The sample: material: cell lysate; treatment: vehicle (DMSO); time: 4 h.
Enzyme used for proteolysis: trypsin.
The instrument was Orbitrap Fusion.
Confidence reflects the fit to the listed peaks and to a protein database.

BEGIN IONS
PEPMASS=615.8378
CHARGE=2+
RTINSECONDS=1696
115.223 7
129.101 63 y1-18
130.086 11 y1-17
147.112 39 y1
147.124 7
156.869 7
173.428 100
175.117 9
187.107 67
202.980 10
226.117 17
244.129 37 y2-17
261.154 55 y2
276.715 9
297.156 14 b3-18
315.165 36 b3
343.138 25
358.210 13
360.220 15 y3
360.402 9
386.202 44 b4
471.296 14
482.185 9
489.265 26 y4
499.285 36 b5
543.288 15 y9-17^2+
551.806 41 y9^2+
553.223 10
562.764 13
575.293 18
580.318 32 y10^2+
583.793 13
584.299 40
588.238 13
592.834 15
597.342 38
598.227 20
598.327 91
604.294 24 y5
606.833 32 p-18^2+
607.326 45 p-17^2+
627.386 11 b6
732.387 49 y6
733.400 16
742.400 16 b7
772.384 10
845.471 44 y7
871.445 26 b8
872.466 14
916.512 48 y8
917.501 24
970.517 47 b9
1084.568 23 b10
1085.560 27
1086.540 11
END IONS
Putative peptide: AGK[+58.0055]ALKDEVNK
Match confidence: 0.75
Observed mass: 1229.661 Da